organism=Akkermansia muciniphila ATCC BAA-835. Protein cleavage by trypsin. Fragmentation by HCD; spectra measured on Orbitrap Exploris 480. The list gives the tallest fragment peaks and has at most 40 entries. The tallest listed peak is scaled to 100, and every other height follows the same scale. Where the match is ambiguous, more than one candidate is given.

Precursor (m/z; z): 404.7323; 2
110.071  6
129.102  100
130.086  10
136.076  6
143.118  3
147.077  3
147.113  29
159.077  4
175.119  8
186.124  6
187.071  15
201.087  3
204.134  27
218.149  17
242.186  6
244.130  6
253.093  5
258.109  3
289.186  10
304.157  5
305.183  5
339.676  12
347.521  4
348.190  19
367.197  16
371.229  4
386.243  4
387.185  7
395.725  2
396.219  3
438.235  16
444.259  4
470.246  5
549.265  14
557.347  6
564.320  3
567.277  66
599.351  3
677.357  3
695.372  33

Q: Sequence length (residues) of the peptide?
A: 7 amino acid residues.

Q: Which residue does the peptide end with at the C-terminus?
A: Lysine, symbol K.

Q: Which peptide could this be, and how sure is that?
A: LKEAYGK [firm, 99%]

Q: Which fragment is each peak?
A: 147.113 -> y1 | 204.134 -> y2 | 367.197 -> y3 | 438.235 -> y4 | 567.277 -> y5 | 695.372 -> y6 | 348.190 -> y6++ | 242.186 -> b2 | 371.229 -> b3 | 129.102 -> y1-H2O | 130.086 -> y1-NH3 | 186.124 -> y2-H2O | 549.265 -> y5-H2O | 677.357 -> y6-H2O | 339.676 -> y6-NH3++ | 395.725 -> prec-H2O++ | 396.219 -> prec-NH3++ | 201.087 -> internal EA | 136.076 -> imm. Y

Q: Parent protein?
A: Tetratricopeptide TPR_2 repeat protein (Amuc_0025, B2UL83), residues 598 to 604.